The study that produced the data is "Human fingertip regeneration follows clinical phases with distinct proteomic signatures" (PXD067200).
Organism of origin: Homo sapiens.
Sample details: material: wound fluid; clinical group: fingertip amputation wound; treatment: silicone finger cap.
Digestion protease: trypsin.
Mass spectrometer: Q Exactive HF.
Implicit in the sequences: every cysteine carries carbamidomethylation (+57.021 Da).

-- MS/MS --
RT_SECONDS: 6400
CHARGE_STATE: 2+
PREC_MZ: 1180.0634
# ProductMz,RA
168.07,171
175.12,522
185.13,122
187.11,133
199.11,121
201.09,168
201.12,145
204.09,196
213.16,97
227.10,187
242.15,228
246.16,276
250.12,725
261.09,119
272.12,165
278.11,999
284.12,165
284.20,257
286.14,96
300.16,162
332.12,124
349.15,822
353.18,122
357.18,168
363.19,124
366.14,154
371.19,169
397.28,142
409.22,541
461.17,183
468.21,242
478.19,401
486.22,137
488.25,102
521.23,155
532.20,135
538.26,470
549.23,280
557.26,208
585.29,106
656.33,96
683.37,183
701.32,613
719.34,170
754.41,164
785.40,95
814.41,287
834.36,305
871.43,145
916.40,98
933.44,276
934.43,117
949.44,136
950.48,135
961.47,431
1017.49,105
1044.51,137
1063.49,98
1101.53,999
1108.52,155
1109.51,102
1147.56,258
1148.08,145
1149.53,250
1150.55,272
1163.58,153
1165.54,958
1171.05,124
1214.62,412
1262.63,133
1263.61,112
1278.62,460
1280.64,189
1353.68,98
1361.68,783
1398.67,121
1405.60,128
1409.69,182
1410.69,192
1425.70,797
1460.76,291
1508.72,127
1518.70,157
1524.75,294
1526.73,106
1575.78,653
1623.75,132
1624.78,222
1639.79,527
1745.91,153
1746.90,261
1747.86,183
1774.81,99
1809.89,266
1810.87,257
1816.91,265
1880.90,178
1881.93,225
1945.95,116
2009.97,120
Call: NYAEAK[+43.0058]DVFLGM[+15.9949]FLYEYAR
Estimated probability: 90%
Molecular formula: C109H155N25O32S; Mass error: +5.6 ppm; Share of listed intensity explained: 59%; Bond coverage: 17 of 18; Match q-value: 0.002; From protein: Albumin (ALB, P02768); Residues: 342-360; Neutral mass: 2358.112 Da; Residues the ladder does not order: N1-Y2
Matched peaks:
175.12  y1
246.16  y2
409.22  y3
538.26  y4
701.32  y5
814.41  y6
961.47  y7
1108.52  y8
1165.54  y9
1278.62  y10
1425.70  y11
1524.75  y12
1639.79  y13
1810.87  y14
1881.93  y15
278.11  b2
349.15  b3
478.19  b4
549.23  b5
934.43  b8
521.23  y4-NH3
1044.51  y8-CH4SO
1101.53  y9-CH4SO
1214.62  y10-CH4SO
1361.68  y11-CH4SO
1460.76  y12-CH4SO
1575.78  y13-CH4SO
261.09  b2-NH3
332.12  b3-NH3
461.17  b4-NH3
532.20  b5-NH3
1063.49  b9-H2O
250.12  a2
1171.05  precursor-H2O²⁺
201.09  internal AE
272.12  internal AEA